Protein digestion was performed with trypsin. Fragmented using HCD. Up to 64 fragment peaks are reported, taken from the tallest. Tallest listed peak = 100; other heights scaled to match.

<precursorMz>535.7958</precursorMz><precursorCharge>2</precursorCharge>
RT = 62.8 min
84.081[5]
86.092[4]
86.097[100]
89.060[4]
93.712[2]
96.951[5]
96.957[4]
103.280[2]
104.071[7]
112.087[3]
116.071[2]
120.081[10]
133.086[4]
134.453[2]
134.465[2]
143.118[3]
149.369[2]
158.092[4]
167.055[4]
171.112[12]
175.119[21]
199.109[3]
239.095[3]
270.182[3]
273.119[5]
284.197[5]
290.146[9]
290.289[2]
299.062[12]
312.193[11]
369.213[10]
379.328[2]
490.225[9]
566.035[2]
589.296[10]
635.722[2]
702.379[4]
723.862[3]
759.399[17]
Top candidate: [Formyl]-GIIGLVAEDR
ID confidence: good
Mods: formylation on the N-terminus; Chemical formula: C46H79N13O16; Intensity explained: 72%; Stretches of unproven order: G1-I2, A7-E8
Ion assignments:
84.081[5] <unassigned>
86.092[4] <unassigned>
86.097[100] <immonium L/I>
89.060[4] <unassigned>
93.712[2] <unassigned>
96.951[5] <unassigned>
96.957[4] <unassigned>
103.280[2] <unassigned>
104.071[7] <unassigned>
112.087[3] <immonium R-17>
116.071[2] <unassigned>
120.081[10] <unassigned>
133.086[4] <unassigned>
134.453[2] <unassigned>
134.465[2] <unassigned>
143.118[3] <unassigned>
149.369[2] <unassigned>
158.092[4] <y1-17>
167.055[4] <unassigned>
171.112[12] <a2>
175.119[21] <y1>
199.109[3] <b2>
239.095[3] <unassigned>
270.182[3] <GLV internal>
273.119[5] <y2-17>
284.197[5] <a3>
290.146[9] <y2>
290.289[2] <unassigned>
299.062[12] <unassigned>
312.193[11] <b3>
369.213[10] <b4>
379.328[2] <unassigned>
490.225[9] <y4>
566.035[2] <unassigned>
589.296[10] <y5>
635.722[2] <unassigned>
702.379[4] <y6>
723.862[3] <unassigned>
759.399[17] <y7>